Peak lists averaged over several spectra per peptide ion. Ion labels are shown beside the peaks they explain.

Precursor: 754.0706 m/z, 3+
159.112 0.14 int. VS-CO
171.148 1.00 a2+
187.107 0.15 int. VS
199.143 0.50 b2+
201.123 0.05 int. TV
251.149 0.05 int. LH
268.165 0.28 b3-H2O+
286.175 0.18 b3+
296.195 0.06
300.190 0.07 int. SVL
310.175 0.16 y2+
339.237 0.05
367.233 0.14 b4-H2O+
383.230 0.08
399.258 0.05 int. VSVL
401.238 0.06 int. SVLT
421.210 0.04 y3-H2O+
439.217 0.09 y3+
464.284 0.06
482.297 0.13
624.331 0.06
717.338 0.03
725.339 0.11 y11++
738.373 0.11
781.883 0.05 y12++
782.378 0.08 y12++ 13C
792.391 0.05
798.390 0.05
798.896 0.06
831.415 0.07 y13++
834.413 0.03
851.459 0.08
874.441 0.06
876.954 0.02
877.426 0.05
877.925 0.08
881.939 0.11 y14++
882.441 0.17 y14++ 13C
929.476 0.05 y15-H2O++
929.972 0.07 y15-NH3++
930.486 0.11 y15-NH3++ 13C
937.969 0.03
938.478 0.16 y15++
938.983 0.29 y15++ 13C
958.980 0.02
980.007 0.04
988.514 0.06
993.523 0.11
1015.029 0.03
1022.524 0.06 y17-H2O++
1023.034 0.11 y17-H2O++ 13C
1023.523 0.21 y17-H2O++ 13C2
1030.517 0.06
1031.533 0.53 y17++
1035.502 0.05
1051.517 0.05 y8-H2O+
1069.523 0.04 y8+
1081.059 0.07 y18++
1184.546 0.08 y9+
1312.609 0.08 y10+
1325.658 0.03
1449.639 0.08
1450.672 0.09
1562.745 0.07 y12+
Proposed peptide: VVSVLTVLHQDW(+15.99)LNGK(+15.99)EYK
Match confidence: 99%
Backbone bonds with an ion: 13 of 18

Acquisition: Fragmentation type: HCD.